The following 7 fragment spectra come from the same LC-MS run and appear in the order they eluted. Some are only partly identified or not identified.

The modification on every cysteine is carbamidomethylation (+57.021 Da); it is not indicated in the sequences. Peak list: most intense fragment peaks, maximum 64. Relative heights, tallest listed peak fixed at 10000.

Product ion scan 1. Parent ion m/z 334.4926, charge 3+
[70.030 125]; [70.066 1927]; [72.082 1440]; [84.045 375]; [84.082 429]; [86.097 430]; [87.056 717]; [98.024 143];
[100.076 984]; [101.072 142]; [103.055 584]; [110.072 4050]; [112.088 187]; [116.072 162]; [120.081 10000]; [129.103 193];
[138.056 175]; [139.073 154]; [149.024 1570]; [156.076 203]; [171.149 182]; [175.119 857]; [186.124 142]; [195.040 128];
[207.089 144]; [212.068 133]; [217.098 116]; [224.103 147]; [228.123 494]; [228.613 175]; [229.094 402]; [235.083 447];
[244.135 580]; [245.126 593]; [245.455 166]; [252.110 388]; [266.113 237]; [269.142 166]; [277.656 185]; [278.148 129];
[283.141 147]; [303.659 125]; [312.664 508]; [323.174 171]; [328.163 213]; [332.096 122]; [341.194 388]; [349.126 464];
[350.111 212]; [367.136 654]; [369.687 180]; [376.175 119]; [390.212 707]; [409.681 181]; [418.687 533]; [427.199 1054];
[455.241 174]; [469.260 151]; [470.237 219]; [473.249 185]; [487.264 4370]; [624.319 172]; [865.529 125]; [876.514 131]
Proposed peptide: FDNHPSQR via the M+1 peak
Match confidence: near certain
Peak labels: imm(P) = 70.066; imm(Q-NH3) = 84.045; imm(N) = 87.056; imm(Q) = 101.072; imm(H) = 110.072; imm(R-NH3) = 112.088; imm(F) = 120.081; y1 = 175.119; y4 2+ = 244.135; internal NH = 252.110; y5-H2O 2+ = 303.659; y5 2+ = 312.664; internal DNH = 367.136; y6 2+ = 369.687; y3 = 390.212; y7-NH3 2+ = 418.687; y7 2+ = 427.199; y4-NH3 = 470.237; y4 = 487.264; y5 = 624.319

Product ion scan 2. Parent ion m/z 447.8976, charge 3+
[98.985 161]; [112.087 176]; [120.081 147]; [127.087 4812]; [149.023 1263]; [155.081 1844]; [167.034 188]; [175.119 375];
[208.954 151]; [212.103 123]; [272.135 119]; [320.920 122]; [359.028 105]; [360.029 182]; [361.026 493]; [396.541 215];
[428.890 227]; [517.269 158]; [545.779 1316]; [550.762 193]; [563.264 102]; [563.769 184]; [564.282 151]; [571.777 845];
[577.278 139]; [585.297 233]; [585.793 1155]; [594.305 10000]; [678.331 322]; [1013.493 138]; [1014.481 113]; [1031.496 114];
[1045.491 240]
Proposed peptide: GPPGGNR[Dimethyl]GGFQNR
Match confidence: very likely
Peak labels: imm(R-NH3) = 112.087; imm(F) = 120.081; a2 = 127.087; b2 = 155.081; y1 = 175.119; internal PGG = 212.103; y2-NH3 = 272.135; y11 3+ = 396.541; y12 3+ = 428.890; y9 2+ = 517.269; y10 2+ = 545.779; y11-NH3 2+ = 585.793; y11 2+ = 594.305; y6 = 678.331

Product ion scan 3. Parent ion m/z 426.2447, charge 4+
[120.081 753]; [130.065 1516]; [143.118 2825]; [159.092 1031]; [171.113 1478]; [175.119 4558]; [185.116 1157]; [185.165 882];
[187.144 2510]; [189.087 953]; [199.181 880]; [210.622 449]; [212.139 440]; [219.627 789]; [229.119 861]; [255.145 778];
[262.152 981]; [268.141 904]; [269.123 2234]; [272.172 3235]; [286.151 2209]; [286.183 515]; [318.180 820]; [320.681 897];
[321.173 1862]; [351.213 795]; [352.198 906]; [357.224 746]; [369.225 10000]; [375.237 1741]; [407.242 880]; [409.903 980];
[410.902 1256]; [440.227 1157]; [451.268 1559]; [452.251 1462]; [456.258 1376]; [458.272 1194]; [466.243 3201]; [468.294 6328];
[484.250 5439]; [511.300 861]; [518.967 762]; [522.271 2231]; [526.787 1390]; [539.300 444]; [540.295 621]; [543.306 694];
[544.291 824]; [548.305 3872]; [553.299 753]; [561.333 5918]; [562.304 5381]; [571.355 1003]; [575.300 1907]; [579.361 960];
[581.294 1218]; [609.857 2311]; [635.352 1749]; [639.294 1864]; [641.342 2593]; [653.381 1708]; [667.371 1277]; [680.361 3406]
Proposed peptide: ERPTPWTR[Dimethyl]APLPPR
Match confidence: very likely
Peak labels: imm(W) = 159.092; y1 = 175.119; y3 2+ = 185.116; y2-NH3 = 255.145; b2-H2O = 268.141; b2-NH3 = 269.123; y2 = 272.172; b2 = 286.151; y3-H2O = 351.213; y3-NH3 = 352.198; internal TR[Dimethyl]A = 357.224; y3 = 369.225; a4 = 456.258; b4-H2O = 466.243; y8 2+ = 468.294; b4 = 484.250; b8 2+ = 526.787; internal WTR[Dimethyl]A = 543.306; b9-H2O 2+ = 553.299; y9 2+ = 561.333; b9 2+ = 562.304; y5 = 579.361; y10 2+ = 609.857; b11 2+ = 667.371

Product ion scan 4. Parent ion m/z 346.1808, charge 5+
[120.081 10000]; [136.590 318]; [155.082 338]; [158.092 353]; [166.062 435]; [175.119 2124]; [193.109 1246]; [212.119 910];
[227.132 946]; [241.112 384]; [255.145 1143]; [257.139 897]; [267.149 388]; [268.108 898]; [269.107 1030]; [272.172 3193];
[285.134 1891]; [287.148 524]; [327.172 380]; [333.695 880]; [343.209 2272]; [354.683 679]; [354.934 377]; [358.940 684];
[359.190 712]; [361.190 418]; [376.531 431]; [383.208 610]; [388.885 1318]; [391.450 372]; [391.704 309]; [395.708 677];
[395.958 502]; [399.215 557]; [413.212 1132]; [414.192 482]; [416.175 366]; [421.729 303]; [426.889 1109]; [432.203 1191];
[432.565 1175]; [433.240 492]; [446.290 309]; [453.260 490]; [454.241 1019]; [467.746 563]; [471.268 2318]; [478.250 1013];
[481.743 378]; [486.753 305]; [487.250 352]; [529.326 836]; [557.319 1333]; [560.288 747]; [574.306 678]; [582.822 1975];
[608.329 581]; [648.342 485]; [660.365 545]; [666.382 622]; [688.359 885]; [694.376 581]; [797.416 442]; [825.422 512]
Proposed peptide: FFHMPR[Dimethyl]FQHQAPR
Match confidence: very likely
Peak labels: imm(F) = 120.081; y2 2+ = 136.590; y1-NH3 = 158.092; y1 = 175.119; internal HM-CO = 241.112; y2-NH3 = 255.145; internal FH-CO = 257.139; a2 = 267.149; internal HM = 269.107; y2 = 272.172; internal FH = 285.134; y3 = 343.209; y9 3+ = 388.885; b3-H2O = 414.192; internal FHM = 416.175; b3 = 432.203; y10 3+ = 432.565; y4-H2O = 453.260; y4-NH3 = 454.241; y4 = 471.268; y11 3+ = 478.250; b7-H2O 2+ = 487.250; internal PR[Dimethyl]FQ = 557.319; y9-NH3 2+ = 574.306; y9 2+ = 582.822; y5 = 608.329; y10 2+ = 648.342; internal PR[Dimethyl]FQH = 694.376

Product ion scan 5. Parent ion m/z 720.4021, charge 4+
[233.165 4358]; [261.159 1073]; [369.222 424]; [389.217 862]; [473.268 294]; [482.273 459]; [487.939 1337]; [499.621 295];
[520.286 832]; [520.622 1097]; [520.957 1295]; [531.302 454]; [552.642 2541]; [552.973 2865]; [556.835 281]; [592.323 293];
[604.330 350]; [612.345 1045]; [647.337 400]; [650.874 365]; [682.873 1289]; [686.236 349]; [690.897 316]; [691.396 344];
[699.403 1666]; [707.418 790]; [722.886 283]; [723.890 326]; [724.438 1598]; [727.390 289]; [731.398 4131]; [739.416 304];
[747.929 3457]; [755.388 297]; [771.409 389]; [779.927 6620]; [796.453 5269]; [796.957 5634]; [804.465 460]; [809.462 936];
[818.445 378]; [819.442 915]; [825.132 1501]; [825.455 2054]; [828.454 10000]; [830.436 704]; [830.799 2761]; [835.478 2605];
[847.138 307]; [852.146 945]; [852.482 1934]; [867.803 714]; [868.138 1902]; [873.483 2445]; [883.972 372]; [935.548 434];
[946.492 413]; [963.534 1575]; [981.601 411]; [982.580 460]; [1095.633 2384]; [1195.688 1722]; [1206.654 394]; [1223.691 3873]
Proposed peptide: FIQPR[Dimethyl]PTLNQPPPPLIRPANSM[Oxidation]PPR
Match confidence: long shot
Peak labels: a2 = 233.165; b2 = 261.159; y3 = 369.222; b3 = 389.217; y13 3+ = 487.939; y14 3+ = 520.286; y14 3+ 13C = 520.622; y14 3+ 13C2 = 520.957; y15 3+ = 552.642; y15 3+ 13C = 552.973; b10 2+ = 612.345; y12-CH4SO 2+ = 650.874; y12 2+ = 682.873; y13-CH4SO 2+ = 699.403; internal PR[Dimethyl]PTLN = 707.418; y13-NH3 2+ = 722.886; y13 2+ = 731.398; y14-CH4SO 2+ = 747.929; y14-NH3 2+ = 771.409; y14 2+ = 779.927; y15-CH4SO 2+ = 796.453; y15-CH4SO 2+ 13C = 796.957; y15-H2O 2+ = 819.442; y15 2+ = 828.454; y22 3+ = 830.799; y23 3+ = 873.483; y16-NH3 2+ = 883.972; b8 = 981.601; b9 = 1095.633; a10 = 1195.688; b10-NH3 = 1206.654; b10 = 1223.691

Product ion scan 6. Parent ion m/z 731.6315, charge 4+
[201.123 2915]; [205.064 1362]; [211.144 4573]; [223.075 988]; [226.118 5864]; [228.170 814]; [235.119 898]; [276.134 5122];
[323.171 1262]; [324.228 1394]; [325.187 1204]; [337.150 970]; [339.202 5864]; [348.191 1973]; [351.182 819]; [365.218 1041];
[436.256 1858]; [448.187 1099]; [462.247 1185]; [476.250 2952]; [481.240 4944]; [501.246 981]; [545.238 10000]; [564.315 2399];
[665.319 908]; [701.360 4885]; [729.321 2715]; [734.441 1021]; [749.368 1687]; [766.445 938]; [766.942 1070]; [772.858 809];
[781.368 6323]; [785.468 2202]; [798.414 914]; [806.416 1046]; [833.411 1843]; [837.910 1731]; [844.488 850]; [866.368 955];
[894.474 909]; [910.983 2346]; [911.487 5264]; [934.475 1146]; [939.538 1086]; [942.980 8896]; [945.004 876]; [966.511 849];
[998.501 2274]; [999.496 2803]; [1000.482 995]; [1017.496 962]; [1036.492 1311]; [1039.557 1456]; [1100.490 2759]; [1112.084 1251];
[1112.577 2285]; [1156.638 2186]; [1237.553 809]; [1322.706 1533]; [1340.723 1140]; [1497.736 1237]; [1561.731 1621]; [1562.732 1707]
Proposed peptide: SLFQPQPLQPLLPVQHPHHPSPPQGM[Oxidation]
Match confidence: near certain
Peak labels: b2 = 201.123; y2-H2O = 205.064; internal PL = 211.144; y2 = 223.075; internal QP = 226.118; internal HP = 235.119; internal FQ = 276.134; internal PQP = 323.171; internal PLL = 324.228; internal PVQ = 325.187; internal QPL = 339.202; b3 = 348.191; internal PQPL = 436.256; y4 = 448.187; internal PVQH = 462.247; b4 = 476.250; y5-CH4SO = 481.240; internal FQPQ = 501.246; y5 = 545.238; internal PQPLQ = 564.315; b6 = 701.360; y7 = 729.321; y14-CH4SO 2+ = 749.368; y14-NH3 2+ = 772.858; y14 2+ = 781.368; b7 = 798.414; y15 2+ = 837.910; b8-NH3 = 894.474; y17-CH4SO 2+ = 910.983; y17-NH3 2+ = 934.475; y17 2+ = 942.980; y18-NH3 2+ = 998.501; y10-CH4SO = 1036.492; b9 = 1039.557; y10 = 1100.490; y20 2+ = 1112.084; y20 2+ 13C = 1112.577; y11 = 1237.553; y14-CH4SO = 1497.736; y14 = 1561.731; y14 13C = 1562.732

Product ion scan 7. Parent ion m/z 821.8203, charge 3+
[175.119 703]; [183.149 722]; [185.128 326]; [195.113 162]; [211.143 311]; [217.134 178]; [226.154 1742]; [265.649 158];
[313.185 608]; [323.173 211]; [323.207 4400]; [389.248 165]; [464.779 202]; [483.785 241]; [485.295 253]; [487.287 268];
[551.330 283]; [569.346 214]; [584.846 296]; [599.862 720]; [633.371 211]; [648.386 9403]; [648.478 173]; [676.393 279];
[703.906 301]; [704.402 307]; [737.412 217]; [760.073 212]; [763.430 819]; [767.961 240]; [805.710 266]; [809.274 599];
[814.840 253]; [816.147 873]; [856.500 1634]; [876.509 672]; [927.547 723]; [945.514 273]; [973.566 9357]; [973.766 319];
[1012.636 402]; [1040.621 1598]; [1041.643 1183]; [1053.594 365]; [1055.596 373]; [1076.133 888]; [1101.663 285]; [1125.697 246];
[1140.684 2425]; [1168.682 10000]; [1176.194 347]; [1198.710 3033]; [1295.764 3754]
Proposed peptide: IAQPVR[Dimethyl]SFLQPPKPLSSLSTLR
Match confidence: likely
Peak labels: y1 = 175.119; internal PL-CO = 183.149; b2 = 185.128; internal PP = 195.113; internal PL = 211.143; internal PK = 226.154; b3 = 313.185; internal QPP = 323.173; internal PPK = 323.207; y3 = 389.248; y9 2+ = 487.287; y10 2+ = 551.330; b10 2+ = 584.846; y11 2+ = 599.862; b11 2+ = 633.371; y12 2+ = 648.386; y6 = 676.393; y13-NH3 2+ = 703.906; y13-NH3 2+ 13C = 704.402; y7 = 763.430; precursor-NH3 3+ = 816.147; y8 = 876.509; b8 = 927.547; y9 = 973.566; b9 = 1040.621; y19 2+ = 1076.133; y10 = 1101.663; a10 = 1140.684; b10 = 1168.682; y11 = 1198.710; y12 = 1295.764

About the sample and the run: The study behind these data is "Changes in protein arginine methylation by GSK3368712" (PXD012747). organism=Homo sapiens. Urea lysis, reduction, alkylation, trypsin digestion, C18 desalting; immunoaffinity enrichment (MethylScan) with mono-methyl, asymmetric and symmetric dimethyl arginine motif antibodies; STAGE tip cleanup, secondary trypsin digest; label-free LC-MS/MS on Orbitrap Fusion Lumos. Protease: trypsin. Fragment ions were generated by HCD.